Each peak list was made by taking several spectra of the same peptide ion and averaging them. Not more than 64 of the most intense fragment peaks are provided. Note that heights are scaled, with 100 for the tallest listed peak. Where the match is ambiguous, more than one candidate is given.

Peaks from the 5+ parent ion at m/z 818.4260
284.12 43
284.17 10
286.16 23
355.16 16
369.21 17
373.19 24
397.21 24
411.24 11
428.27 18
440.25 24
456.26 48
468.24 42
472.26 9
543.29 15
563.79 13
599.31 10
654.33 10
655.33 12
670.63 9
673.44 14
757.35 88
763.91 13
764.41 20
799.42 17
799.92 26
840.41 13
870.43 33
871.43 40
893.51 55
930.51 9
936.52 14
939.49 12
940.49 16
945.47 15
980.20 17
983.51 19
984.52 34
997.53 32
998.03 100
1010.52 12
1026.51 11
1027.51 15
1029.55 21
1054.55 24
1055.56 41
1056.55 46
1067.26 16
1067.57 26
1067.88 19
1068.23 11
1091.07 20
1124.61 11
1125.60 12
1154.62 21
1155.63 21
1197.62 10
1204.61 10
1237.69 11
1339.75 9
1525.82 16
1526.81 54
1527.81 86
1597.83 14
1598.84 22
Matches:
* DTASGIETLN[+0.9840]FMEPQSAADLIRDEHPQIIATILVHLK [0.60]
Fragment ions: y12^2 673.44 | b8-H2O 757.35 | b9-H2O 870.43 | y24^3 893.51 | y25^3 936.52 | y26^3 980.20 | y28^3 1067.57 | y24^2 1339.75

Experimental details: The origin of the sample is Escherichia coli. Ions fragmented via HCD.